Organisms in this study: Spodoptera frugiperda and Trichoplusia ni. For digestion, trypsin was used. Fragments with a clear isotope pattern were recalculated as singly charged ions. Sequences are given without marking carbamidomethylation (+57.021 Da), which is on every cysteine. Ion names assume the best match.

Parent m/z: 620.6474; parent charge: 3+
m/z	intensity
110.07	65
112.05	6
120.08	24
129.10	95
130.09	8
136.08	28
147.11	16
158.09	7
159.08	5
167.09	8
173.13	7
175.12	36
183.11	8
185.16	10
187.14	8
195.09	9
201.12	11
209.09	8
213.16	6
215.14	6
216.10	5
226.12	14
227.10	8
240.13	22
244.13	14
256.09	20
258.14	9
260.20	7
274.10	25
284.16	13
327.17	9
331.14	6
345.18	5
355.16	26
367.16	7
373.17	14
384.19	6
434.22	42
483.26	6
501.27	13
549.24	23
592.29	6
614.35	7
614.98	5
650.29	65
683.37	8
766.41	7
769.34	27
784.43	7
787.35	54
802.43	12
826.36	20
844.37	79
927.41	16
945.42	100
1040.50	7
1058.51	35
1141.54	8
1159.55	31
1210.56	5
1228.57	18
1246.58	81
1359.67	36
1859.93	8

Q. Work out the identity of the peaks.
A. 175.12: y1, 434.22: y3, 549.24: y4, 650.29: y5, 787.35: y6, 844.37: y7, 945.42: y8, 1058.51: y9, 1159.55: y10, 1246.58: y11, 1359.67: y12, 244.13: b2, 501.27: b5, 614.35: b6, 802.43: b8, 158.09: y1-NH3, 769.34: y6-H2O, 826.36: y7-H2O, 927.41: y8-H2O, 1040.50: y9-H2O, 1141.54: y10-H2O, 1228.57: y11-H2O, 226.12: b2-H2O, 227.10: b2-NH3, 384.19: b4-H2O, 483.26: b5-H2O, 683.37: b7-H2O, 784.43: b8-H2O, 614.98: precursor-NH3³⁺, 1859.93: precursor, 159.08: int(GT), 167.09: int(GH-CO), 173.13: int(TV-CO), 183.11: int(TV-H2O), 185.16: int(VI-CO), 187.14: int(TL-CO), 195.09: int(GH), 201.12: int(TV), 213.16: int(VI), 215.14: int(TL), 240.13: int(GTV-H2O), 256.09: int(DGT-H2O), 258.14: int(GTV), 274.10: int(DGT), 373.17: int(DGTV), 110.07: immonium H

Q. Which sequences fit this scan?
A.
1) KDGTVISTLTGHTDCVR: 99%